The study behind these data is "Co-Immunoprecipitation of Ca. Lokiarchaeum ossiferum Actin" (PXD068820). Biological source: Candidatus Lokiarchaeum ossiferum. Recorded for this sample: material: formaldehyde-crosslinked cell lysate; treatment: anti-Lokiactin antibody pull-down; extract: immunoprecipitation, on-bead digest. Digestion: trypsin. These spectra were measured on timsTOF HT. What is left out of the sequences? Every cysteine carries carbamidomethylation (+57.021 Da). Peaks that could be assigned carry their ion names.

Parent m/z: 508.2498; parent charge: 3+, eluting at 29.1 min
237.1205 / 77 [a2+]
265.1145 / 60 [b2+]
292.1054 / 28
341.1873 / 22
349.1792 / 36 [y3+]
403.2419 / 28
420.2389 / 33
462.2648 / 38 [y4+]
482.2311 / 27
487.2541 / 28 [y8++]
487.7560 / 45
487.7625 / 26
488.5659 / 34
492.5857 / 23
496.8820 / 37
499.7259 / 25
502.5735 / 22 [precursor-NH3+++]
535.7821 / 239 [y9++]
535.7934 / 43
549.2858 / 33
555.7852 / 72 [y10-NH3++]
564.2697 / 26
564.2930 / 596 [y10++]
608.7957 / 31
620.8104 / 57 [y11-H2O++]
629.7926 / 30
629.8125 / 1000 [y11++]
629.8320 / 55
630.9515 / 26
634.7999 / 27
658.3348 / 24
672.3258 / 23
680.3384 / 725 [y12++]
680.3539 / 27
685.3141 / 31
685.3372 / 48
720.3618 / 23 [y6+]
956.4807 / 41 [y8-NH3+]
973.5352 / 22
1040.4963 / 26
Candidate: YTMGPPREELSSR (prob. 99%)
Elemental formula: C64H103N19O22S
Calculated mass: 1521.7246 Da
Precursor mass error: +2.0 ppm
Explained intensity: 79%
Cleavages seen: 8 of 12
Neutral mass: 1521.728 Da
Specificity: one end was not made by the enzyme